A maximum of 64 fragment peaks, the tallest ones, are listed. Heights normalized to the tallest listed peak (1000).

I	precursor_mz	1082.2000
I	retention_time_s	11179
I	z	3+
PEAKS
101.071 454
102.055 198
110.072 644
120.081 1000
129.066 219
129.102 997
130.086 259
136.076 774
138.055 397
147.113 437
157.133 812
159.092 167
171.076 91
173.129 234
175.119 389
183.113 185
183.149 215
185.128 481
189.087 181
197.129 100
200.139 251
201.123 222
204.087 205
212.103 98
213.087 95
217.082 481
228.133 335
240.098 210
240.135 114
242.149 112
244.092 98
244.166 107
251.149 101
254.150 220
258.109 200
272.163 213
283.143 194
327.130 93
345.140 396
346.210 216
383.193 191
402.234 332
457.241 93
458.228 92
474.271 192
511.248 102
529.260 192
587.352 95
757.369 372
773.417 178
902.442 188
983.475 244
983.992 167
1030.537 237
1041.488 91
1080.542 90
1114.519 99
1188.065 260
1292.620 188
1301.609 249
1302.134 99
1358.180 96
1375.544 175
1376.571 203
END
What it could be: {"ALSEQINIFFDYSGRDLEDKEGEIQAGAK as its M+1 isotope": "85%", "ALSEQIN(deam)IFFDYSGRDLEDKEGEIQAGAK": "5%"}
Either deamidation, or the instrument picked a heavier isotope.
Modifications: none | Formula: C142H219N37O50 | Bond coverage: 14 of 28 | Observed mass: 3243.578 Da (M+1 peak)
Fragment ions, assuming the first: y(1) at 147.113 | y(4) at 346.210 | y(5) at 474.271 | y(6) at 587.352 | y(8) at 773.417 | y(9) at 902.442 | y(10) at 1030.537 | y(18)++ at 983.475 | y(20)++ at 1114.519 | y(21)++ at 1188.065 | y(23)++ at 1301.609 | y(24)++ at 1358.180 | b(2) at 185.128 | b(3) at 272.163 | b(5) at 529.260 | y(1)-H2O at 129.102 | y(1)-NH3 at 130.086 | y(2)-H2O at 200.139 | y(2)-NH3 at 201.123 | y(5)-NH3 at 457.241 | y(23)-H2O++ at 1292.620 | b(3)-H2O at 254.150 | b(4)-H2O at 383.193 | b(5)-H2O at 511.248 | b(18)-NH3++ at 1041.488 | a(2) at 157.133 | a(3) at 244.166 | int AG at 129.066 | int SE-CO at 189.087 | int SE at 217.082 | int IN at 228.133 | int EQ-H2O at 240.098 | int QI at 242.149 | int EQ at 258.109 | int SEQ-H2O at 327.130 | int SEQ at 345.140 | int LSEQ at 458.228 | imm. Q at 101.071 | imm. E at 102.055 | imm. F at 120.081 | imm. Y at 136.076

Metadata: The specimen is from Homo sapiens. Recorded for this sample: material: primary fibroblasts; treatment: untreated control; extract: cytoplasmic fraction; method: LC-MS/MS data-dependent, Q Exactive, label-free. Protease used: trypsin. The technique used to fragment the peptides was HCD.